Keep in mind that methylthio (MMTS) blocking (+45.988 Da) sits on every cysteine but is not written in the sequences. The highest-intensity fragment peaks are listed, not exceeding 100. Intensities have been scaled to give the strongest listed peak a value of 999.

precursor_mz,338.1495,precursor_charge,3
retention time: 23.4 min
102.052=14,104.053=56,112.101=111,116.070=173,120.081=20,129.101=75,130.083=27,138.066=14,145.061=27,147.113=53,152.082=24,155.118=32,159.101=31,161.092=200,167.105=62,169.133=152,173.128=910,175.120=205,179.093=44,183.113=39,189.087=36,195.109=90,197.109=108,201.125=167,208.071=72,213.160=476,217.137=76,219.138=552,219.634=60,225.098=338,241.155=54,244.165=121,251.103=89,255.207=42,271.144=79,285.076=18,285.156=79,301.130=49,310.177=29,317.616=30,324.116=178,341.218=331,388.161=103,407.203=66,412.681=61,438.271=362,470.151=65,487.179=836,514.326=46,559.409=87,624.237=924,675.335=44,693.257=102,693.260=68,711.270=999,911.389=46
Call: TSLSHYCR (high)
Mods: only the fixed ones | Formula: C41H65N13O13S2 | Intensity explained: 41% | Taxon: Arabidopsis thaliana | Precursor neutral mass: 1011.427 Da | Cleavage: one end was not made by the enzyme | Order taken from the database: none
Annotated peaks:
- a2+, 161.092
- y1+, 175.120
- b2+, 189.087
- y2+, 324.116
- int(SHY), 388.161
- y6++, 412.681
- y3-NH3+, 470.151
- y3+, 487.179
- y4+, 624.237
- y5-H2O+, 693.260
- y5+, 711.270
- y7+, 911.389

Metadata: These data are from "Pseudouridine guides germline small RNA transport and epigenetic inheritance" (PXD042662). Sample: Arabidopsis thaliana. Conditions of this sample: extract: anti-GFP immunoprecipitation. Proteolytic enzyme: trypsin. Which instrument? Orbitrap Exploris 480.